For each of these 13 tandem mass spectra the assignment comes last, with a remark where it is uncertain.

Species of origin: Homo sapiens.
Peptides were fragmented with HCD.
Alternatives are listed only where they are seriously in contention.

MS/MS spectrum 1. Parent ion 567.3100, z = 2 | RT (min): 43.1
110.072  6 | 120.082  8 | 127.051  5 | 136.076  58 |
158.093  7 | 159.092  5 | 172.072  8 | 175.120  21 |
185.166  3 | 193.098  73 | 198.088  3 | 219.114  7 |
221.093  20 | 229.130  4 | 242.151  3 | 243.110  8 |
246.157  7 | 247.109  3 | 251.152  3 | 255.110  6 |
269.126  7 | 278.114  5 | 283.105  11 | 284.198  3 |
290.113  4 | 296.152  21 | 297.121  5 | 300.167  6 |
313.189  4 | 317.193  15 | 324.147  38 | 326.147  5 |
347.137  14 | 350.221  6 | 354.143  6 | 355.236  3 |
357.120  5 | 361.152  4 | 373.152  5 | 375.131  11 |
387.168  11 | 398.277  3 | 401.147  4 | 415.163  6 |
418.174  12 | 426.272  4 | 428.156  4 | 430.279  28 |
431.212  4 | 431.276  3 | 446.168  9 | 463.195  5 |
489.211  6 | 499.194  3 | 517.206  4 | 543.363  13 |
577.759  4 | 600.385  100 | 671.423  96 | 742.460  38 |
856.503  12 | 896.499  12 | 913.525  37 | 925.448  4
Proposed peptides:
* GYGNAAGLLAAR (99%)
Observed mass: 1132.605 Da
Order not fixed by the main ion series: G1-Y2
Peaks accounted for: 136.076: imm Y, 158.093: y(1)-NH3, 172.072: internal GN, 175.120: y(1), 193.098: a(2), 221.093: b(2), 229.130: y(2)-NH3, 242.151: internal AGL, 243.110: internal GNA, 246.157: y(2), 278.114: b(3), 284.198: internal GLL, 300.167: y(3)-NH3, 313.189: internal AAGL, 317.193: y(3), 355.236: internal AGLL, 375.131: b(4)-NH3, 430.279: y(4), 446.168: b(5)-NH3, 463.195: b(5), 517.206: b(6)-NH3, 543.363: y(5), 600.385: y(6), 671.423: y(7), 742.460: y(8), 856.503: y(9), 896.499: y(10)-NH3, 913.525: y(10)

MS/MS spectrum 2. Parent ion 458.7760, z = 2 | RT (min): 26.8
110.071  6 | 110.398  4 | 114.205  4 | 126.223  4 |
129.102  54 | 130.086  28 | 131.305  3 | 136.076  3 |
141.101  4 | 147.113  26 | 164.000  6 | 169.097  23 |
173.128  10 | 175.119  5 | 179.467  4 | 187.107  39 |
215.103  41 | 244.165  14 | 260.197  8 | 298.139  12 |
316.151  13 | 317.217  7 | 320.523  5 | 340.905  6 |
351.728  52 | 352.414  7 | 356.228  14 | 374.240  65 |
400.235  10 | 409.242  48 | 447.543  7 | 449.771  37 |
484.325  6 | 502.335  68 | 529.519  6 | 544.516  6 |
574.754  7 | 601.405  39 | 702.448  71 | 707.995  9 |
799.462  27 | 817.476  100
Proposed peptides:
* VDTVKGGLK (99%)
Observed mass: 915.537 Da
Order not fixed by the main ion series: none
Peaks accounted for: 129.102: y(1)-H2O, 130.086: y(1)-NH3, 147.113: y(1), 187.107: a(2), 215.103: b(2), 260.197: y(2), 298.139: b(3)-H2O, 316.151: b(3), 317.217: y(3), 351.728: y(7)(2+), 356.228: y(4)-H2O, 374.240: y(4), 400.235: y(8)-H2O(2+), 409.242: y(8)(2+), 449.771: precursor-H2O(2+), 502.335: y(5), 601.405: y(6), 702.448: y(7), 799.462: y(8)-H2O, 817.476: y(8)

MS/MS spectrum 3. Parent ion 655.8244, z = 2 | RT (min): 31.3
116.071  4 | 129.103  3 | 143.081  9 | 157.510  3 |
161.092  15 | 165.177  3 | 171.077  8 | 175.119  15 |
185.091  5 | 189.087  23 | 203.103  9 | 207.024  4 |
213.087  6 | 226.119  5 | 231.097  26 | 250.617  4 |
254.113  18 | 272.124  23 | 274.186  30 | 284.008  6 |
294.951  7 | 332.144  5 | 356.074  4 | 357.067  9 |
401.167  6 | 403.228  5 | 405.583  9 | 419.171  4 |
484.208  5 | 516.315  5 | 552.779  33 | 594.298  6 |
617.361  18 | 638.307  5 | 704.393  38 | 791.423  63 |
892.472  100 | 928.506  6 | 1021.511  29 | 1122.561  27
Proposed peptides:
* STTETSSTLEVR (99%)
Observed mass: 1309.634 Da
Order not fixed by the main ion series: S1-T2
Peaks accounted for: 161.092: a(2), 171.077: b(2)-H2O, 175.119: y(1), 185.091: internal TT-H2O, 189.087: b(2), 203.103: internal TT, 213.087: internal TE-H2O, 231.097: internal TE, 272.124: b(3)-H2O, 274.186: y(2), 332.144: internal TTE, 401.167: b(4)-H2O, 403.228: y(3), 516.315: y(4), 552.779: y(10)-H2O(2+), 617.361: y(5), 704.393: y(6), 791.423: y(7), 892.472: y(8), 1021.511: y(9), 1122.561: y(10)

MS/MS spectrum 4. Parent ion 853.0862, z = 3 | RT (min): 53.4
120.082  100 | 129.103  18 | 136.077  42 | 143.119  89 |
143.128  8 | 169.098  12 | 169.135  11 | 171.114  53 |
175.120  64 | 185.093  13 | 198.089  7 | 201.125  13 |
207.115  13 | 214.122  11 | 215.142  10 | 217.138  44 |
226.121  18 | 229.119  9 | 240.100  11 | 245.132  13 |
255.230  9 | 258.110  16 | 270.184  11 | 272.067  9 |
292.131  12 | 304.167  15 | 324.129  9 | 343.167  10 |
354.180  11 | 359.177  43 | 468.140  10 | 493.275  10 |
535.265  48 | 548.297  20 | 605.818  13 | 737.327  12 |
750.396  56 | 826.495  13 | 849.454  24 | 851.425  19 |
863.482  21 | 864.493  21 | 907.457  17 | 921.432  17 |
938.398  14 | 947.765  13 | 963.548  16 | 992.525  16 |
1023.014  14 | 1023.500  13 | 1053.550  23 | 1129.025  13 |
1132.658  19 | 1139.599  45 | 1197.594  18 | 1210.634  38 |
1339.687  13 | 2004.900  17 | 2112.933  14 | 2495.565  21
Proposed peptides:
* GIVDQSQQAYQEAFEISKKEMQ (90%)
Observed mass: 2556.237 Da
Order not fixed by the main ion series: G1-I2, D4-Q5, S6-Q8, A9-Q11, S17-K18, K19-Q22
Peaks accounted for: 120.082: imm F, 136.077: imm Y, 143.119: a(2), 171.114: b(2), 270.184: b(3), 343.167: internal VDQ, 535.265: y(4), 605.818: y(10)(2+), 750.396: y(6), 851.425: y(14)(2+), 863.482: y(7), 864.493: y(7) isotope, 992.525: y(8), 1023.014: y(17)(2+), 1139.599: y(9), 1197.594: b(21)-NH3(2+), 1210.634: y(10), 1339.687: y(11)

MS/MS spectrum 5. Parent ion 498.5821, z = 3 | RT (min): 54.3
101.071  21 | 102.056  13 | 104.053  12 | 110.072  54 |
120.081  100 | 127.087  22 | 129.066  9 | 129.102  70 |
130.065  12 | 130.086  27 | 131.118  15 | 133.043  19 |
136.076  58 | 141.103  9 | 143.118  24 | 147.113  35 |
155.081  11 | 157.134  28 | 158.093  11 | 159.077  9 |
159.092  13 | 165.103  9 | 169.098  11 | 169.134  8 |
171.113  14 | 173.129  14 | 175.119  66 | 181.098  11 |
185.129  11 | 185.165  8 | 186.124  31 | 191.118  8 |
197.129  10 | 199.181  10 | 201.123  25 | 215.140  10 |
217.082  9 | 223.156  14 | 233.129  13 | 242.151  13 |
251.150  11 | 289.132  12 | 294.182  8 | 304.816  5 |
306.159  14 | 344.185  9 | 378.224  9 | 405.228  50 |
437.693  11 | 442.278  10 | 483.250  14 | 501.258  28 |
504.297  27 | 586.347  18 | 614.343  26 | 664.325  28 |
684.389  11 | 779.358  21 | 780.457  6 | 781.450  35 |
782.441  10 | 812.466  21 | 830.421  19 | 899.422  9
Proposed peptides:
* QWGKLTDC[Carbamidomethyl]VVMR picked at isotope +1 (45%)
* Q[Deamidated]WGKLTDC[Carbamidomethyl]VVMR (45%)
The extra dalton could be deamidation or an isotope peak.
Observed mass: 1492.724 Da (M+1 peak)
Peaks accounted for for the first candidate: 101.071: a(1), 104.053: imm M, 133.043: imm C(cam), 158.093: y(1)-NH3, 159.092: imm W, 175.119: y(1), 289.132: y(2)-NH3, 306.159: y(2), 405.228: y(3), 504.297: y(4), 664.325: y(5), 779.358: y(6)

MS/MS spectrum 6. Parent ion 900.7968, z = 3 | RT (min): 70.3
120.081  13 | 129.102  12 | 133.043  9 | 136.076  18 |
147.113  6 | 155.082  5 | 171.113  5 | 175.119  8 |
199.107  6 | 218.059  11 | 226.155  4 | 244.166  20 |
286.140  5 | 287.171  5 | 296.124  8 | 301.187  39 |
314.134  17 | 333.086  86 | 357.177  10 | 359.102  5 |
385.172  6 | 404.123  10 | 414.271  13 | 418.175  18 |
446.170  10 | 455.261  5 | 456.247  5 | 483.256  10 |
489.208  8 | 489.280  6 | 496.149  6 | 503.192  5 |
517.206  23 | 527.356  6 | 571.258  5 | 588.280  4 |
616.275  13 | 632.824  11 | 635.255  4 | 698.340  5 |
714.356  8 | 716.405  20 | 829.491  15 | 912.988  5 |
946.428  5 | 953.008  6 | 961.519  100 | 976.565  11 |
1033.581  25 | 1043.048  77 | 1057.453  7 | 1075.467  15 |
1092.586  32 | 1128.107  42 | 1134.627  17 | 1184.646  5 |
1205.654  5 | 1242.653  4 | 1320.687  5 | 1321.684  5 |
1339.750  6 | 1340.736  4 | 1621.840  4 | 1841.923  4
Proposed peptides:
* C[Carbamidomethyl]GDIAVYPSGNARPTGGAGAVAMLIGPK (90%)
Observed mass: 2699.369 Da
Order not fixed by the main ion series: C1-G2, S9-R13, P14-M23
Peaks accounted for: 129.102: y(1)-H2O, 133.043: a(1), 136.076: imm Y, 147.113: y(1), 155.082: internal GP, 171.113: internal AV, 199.107: internal PT, 218.059: b(2), 226.155: y(2)-H2O, 244.166: y(2), 286.140: internal GDI, 301.187: y(3), 333.086: b(3), 357.177: internal GDIA, 414.271: y(4), 418.175: a(4), 446.170: b(4), 517.206: b(5), 527.356: y(5), 588.280: a(6), 616.275: b(6), 912.988: y(20)(2+), 953.008: y(21)-NH3(2+), 961.519: y(21)(2+), 1043.048: y(22)(2+), 1092.586: y(23)(2+), 1128.107: y(24)(2+), 1184.646: y(25)(2+), 1339.750: y(15)

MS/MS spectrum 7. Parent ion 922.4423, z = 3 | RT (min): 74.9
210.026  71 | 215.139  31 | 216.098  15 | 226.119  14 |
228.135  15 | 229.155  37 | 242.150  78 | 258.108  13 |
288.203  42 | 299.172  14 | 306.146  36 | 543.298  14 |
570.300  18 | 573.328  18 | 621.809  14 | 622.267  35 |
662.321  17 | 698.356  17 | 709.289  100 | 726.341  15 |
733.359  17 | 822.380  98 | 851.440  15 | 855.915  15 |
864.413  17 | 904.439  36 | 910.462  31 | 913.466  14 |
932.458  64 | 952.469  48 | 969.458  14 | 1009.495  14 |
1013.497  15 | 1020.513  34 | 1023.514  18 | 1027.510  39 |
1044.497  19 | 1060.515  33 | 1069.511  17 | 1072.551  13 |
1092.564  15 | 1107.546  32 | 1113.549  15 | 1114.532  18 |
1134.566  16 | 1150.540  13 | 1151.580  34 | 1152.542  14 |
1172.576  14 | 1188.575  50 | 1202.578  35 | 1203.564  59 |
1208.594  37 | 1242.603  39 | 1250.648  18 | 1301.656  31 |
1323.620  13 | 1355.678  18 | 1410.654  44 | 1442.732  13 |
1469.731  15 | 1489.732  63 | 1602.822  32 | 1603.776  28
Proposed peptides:
* EEEIRELQSQISDTSVVLSMDNSR (90%)
Observed mass: 2764.305 Da
Order not fixed by the main ion series: E1-Q8, M20-R24
Peaks accounted for: 621.809: b(10)(2+), 622.267: y(5), 662.321: y(12)(2+), 709.289: y(6), 822.380: y(7), 864.413: b(15)-H2O(2+), 1009.495: b(8)-H2O, 1020.513: y(9), 1027.510: b(8), 1072.551: b(19)(2+), 1107.546: y(10), 1114.532: b(9), 1208.594: y(11), 1242.603: b(10), 1323.620: y(12), 1355.678: b(11), 1410.654: y(13), 1442.732: b(12)

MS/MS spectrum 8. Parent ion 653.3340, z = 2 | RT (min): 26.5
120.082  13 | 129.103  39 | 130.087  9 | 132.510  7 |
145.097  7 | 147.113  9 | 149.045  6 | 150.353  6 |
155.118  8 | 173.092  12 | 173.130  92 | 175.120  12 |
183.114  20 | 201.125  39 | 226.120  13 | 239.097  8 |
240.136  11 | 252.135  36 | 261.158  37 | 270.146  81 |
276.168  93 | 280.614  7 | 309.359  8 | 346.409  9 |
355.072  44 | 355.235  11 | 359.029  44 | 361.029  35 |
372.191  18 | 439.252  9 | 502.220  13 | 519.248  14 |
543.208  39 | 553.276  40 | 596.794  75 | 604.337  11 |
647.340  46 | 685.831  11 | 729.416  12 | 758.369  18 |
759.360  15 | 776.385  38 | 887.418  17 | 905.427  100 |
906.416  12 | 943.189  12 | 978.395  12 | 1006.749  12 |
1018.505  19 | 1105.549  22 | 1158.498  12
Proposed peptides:
* ISSIEQ[Deamidated]KEENK (99%)
Observed mass: 1304.653 Da
Order not fixed by the main ion series: none
Peaks accounted for: 129.103: y(1)-H2O, 130.087: y(1)-NH3, 147.113: y(1), 173.130: a(2), 183.114: b(2)-H2O, 201.125: b(2), 261.158: y(2), 270.146: b(3)-H2O, 372.191: y(3)-H2O, 502.220: y(4)-NH3, 519.248: y(4), 553.276: y(9)(2+), 596.794: y(10)(2+), 647.340: y(5), 758.369: y(6)-H2O, 759.360: y(6)-NH3, 776.385: y(6), 887.418: y(7)-H2O, 905.427: y(7), 1018.505: y(8), 1105.549: y(9)

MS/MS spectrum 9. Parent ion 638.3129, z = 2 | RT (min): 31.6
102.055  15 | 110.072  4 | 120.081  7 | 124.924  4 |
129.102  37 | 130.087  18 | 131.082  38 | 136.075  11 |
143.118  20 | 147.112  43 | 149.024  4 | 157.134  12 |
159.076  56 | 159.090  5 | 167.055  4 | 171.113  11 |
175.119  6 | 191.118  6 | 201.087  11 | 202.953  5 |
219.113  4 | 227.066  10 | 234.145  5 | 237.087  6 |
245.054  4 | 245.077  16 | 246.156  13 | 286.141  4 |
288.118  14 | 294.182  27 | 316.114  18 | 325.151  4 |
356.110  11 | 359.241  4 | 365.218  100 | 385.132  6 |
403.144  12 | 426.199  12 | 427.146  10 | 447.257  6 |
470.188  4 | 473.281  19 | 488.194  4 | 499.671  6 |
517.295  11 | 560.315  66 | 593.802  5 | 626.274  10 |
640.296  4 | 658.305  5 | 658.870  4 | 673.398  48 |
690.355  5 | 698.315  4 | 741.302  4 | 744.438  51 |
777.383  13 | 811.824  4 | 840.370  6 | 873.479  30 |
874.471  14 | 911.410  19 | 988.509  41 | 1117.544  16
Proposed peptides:
* SAEDEALSNIAR (99%)
Observed mass: 1274.611 Da
Order not fixed by the main ion series: S1-A2
Peaks accounted for: 102.055: imm E, 131.082: a(2), 159.076: b(2), 175.119: y(1), 201.087: internal AE, 227.066: internal ED-H2O, 245.077: internal ED, 246.156: y(2), 288.118: b(3), 316.114: internal AED, 359.241: y(3), 385.132: b(4)-H2O, 403.144: b(4), 473.281: y(4), 560.315: y(5), 673.398: y(6), 744.438: y(7), 873.479: y(8), 988.509: y(9), 1117.544: y(10)

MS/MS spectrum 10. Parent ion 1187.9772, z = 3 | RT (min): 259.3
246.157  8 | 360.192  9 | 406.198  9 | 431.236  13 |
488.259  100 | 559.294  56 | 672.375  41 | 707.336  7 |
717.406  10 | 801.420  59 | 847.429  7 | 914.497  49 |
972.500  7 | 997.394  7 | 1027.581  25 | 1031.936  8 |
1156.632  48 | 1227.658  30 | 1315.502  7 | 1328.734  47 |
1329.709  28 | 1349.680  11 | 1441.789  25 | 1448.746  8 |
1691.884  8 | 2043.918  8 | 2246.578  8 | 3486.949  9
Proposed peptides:
* [Acetyl]-PKYRIGVGAPVYMAAVLEYLTAEILELAGNAAR (85%)
Observed mass: 3560.910 Da
Order not fixed by the main ion series: P1-Y3, R4-Y19, G29-A31, A32-R33
Peaks accounted for: 246.157: y(2), 360.192: internal PVY, 406.198: internal LEY, 431.236: b(3), 488.259: y(5), 559.294: y(6), 672.375: y(7), 801.420: y(8), 914.497: y(9), 1027.581: y(10), 1156.632: y(11), 1227.658: y(12), 1328.734: y(13), 1441.789: y(14)

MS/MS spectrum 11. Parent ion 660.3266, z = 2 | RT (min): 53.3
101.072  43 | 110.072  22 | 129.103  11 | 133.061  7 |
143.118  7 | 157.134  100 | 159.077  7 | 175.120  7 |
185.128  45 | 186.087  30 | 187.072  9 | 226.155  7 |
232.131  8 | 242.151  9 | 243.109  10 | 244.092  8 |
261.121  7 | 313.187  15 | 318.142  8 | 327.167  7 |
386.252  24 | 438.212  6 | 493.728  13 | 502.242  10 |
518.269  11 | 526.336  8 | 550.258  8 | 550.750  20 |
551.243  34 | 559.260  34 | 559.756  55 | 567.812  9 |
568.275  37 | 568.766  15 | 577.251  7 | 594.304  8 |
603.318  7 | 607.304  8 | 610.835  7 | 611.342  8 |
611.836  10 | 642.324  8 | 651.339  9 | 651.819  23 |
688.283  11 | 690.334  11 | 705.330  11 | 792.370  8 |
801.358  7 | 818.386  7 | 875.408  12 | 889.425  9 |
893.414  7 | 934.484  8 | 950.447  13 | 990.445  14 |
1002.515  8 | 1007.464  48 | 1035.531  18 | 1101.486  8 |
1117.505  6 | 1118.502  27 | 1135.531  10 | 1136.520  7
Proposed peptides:
* AIQGGTSHHLGQN (99%)
Observed mass: 1318.639 Da
Order not fixed by the main ion series: A1-I2
Peaks accounted for: 101.072: imm Q, 110.072: imm H, 133.061: y(1), 157.134: a(2), 159.077: internal GT, 185.128: b(2), 186.087: internal QG, 242.151: internal IQ, 243.109: y(2)-H2O, 244.092: y(2)-NH3, 261.121: y(2), 313.187: b(3), 318.142: y(3), 438.212: y(8)-H2O(2+), 559.260: y(11)-H2O(2+), 559.756: y(11)-NH3(2+), 568.275: y(5), 594.304: b(12)(2+), 651.819: precursor-NH3(2+), 705.330: y(6), 792.370: y(7), 875.408: y(8)-H2O, 889.425: b(9), 893.414: y(8), 950.447: y(9), 990.445: y(10)-NH3, 1002.515: b(10), 1007.464: y(10), 1117.505: y(11)-H2O, 1118.502: y(11)-NH3, 1135.531: y(11)

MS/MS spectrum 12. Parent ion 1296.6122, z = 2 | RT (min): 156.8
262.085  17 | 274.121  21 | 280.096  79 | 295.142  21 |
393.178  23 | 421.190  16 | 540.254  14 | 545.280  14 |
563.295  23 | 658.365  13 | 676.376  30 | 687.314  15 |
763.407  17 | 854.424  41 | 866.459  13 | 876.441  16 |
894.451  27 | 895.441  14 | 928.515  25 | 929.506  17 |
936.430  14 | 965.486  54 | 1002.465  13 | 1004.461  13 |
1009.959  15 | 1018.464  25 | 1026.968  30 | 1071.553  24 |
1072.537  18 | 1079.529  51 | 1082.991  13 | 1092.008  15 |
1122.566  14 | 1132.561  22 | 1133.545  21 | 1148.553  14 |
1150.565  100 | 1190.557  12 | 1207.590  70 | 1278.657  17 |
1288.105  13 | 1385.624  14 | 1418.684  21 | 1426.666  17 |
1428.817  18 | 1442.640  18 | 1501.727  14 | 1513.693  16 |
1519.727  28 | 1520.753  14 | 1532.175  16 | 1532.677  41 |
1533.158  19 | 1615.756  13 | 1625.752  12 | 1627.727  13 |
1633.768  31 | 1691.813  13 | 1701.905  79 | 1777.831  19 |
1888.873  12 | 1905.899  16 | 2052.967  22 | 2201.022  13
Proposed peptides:
* HTGPGILSMANAGPNTNGSQFFIC[Carbamidomethyl]T (99%)
Observed mass: 2591.210 Da
Order not fixed by the main ion series: H1-I6, P14-N15, G18-S19, C24-T25
Peaks accounted for: 262.085: y(2)-H2O, 274.121: internal IC[Carbamidomethyl], 280.096: y(2), 295.142: internal FF, 393.178: y(3), 421.190: internal FIC[Carbamidomethyl], 540.254: y(4), 545.280: b(6)-H2O, 563.295: b(6), 658.365: b(7)-H2O, 676.376: b(7), 687.314: y(5), 763.407: b(8), 866.459: a(9), 876.441: b(9)-H2O, 894.451: b(9), 965.486: b(10), 1018.464: b(21)-NH3(2+), 1026.968: b(21)(2+), 1079.529: b(11), 1092.008: b(22)-NH3(2+), 1122.566: a(12), 1132.561: b(12)-H2O, 1133.545: b(12)-NH3, 1148.553: b(23)-NH3(2+), 1150.565: b(12), 1190.557: b(13)-NH3, 1207.590: b(13), 1288.105: precursor-NH3(2+), 1385.624: y(12), 1418.684: b(15), 1442.640: y(13), 1501.727: b(16)-H2O, 1513.693: y(14), 1519.727: b(16), 1615.756: b(17)-H2O, 1627.727: y(15), 1633.768: b(17), 1777.831: b(19), 1888.873: b(20)-NH3, 1905.899: b(20), 2052.967: b(21)

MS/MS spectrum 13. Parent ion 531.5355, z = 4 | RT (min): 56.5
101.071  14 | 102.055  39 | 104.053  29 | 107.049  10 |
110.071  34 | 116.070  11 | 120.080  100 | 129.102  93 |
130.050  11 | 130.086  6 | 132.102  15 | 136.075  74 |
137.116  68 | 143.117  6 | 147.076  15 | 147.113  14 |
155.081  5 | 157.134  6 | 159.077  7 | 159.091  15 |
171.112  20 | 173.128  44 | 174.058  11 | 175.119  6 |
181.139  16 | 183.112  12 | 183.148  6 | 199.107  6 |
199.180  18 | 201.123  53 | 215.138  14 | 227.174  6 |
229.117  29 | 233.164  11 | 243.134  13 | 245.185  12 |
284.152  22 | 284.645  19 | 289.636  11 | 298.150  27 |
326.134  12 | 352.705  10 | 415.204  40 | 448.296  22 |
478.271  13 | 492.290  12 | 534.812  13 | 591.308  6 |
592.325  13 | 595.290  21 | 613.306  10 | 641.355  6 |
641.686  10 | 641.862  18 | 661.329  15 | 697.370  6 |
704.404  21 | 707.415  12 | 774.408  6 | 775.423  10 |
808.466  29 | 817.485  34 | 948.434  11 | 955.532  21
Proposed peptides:
* SRGNPTVEVDLFTSKGLFR (99%)
Observed mass: 2122.113 Da
Order not fixed by the main ion series: S1-N4, P5-T6, V7-E8, S14-K15, G16-F18
Peaks accounted for: 102.055: imm E, 120.080: imm F, 175.119: y(1), 298.150: b(6)-H2O(2+), 415.204: b(4), 478.271: y(8)(2+), 492.290: y(4), 534.812: y(9)(2+), 592.325: y(10)(2+), 595.290: b(6)-H2O, 613.306: b(6), 641.862: y(11)(2+), 697.370: y(12)-H2O(2+), 707.415: y(6), 808.466: y(7), 955.532: y(8)